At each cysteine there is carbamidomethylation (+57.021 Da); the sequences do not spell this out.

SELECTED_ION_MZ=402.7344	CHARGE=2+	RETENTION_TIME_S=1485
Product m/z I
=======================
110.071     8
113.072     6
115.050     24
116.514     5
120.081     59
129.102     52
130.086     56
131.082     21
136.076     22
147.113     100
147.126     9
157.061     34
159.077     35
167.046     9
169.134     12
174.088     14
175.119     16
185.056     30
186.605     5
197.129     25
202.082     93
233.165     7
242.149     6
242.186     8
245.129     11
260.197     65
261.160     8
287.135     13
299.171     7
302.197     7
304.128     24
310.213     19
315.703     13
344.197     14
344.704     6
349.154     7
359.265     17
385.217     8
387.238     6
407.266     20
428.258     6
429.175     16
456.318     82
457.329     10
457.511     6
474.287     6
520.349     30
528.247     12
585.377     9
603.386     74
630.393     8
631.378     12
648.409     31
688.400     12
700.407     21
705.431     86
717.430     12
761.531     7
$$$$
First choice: SNFPVIK
Confidence: 0.99
Elemental formula: C38H61N9O10; Matched intensity: 60%; Bonds covered: 6 of 6; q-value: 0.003; Protein match: U3 small nucleolar RNA-associated protein 18 homolog (UTP18, Q9Y5J1); Location: 511-517; Organism: Homo sapiens; Stretches of unproven order: none
Peak assignments:
m/z 120.081: immonium F
m/z 129.102: y1-18
m/z 130.086: y1-17
m/z 147.113: y1
m/z 169.134: internal PV-28
m/z 174.088: a2
m/z 185.056: b2-17
m/z 197.129: internal PV
m/z 202.082: b2
m/z 242.186: y2-18
m/z 245.129: internal FP
m/z 260.197: y2
m/z 302.197: y5^2
m/z 310.213: internal PVI
m/z 344.197: internal FPV
m/z 349.154: b3
m/z 359.265: y3
m/z 429.175: b4-17
m/z 456.318: y4
m/z 528.247: b5-17
m/z 603.386: y5
m/z 700.407: y6-17
m/z 717.430: y6

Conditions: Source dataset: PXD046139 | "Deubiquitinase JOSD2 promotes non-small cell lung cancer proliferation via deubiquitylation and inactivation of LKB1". Origin (species): Homo sapiens. Recorded for this sample: material: cell lysate affinity pull-down. The digesting enzyme was trypsin. Fragmentation was carried out by HCD, with Q Exactive Plus as the instrument.